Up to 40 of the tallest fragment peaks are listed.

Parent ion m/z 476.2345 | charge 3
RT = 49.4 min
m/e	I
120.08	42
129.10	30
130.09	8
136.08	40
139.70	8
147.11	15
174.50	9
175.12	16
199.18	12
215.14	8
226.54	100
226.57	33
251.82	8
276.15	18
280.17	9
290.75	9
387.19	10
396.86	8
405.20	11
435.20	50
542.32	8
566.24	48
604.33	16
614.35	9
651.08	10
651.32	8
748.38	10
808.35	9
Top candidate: RYDMIETLEEK (prob. 99%)
Mods: none; Elemental formula: C61H99N15O22S; Theoretical neutral mass: 1425.6810 Da; Explained intensity: 43%; Order taken from the database: R1-D3, E6-L8
Labelled peaks:
147.11 → y1
276.15 → y2
405.20 → y3
748.38 → y6
435.20 → b3
566.24 → b4
129.10 → y1-H2O
130.09 → y1-NH3
387.19 → y3-H2O
136.08 → Y immonium

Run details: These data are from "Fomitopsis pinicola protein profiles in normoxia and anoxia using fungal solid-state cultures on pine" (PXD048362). The sample was taken from Fomitopsis pinicola. The protease here was trypsin. Run on Orbitrap Exploris 480.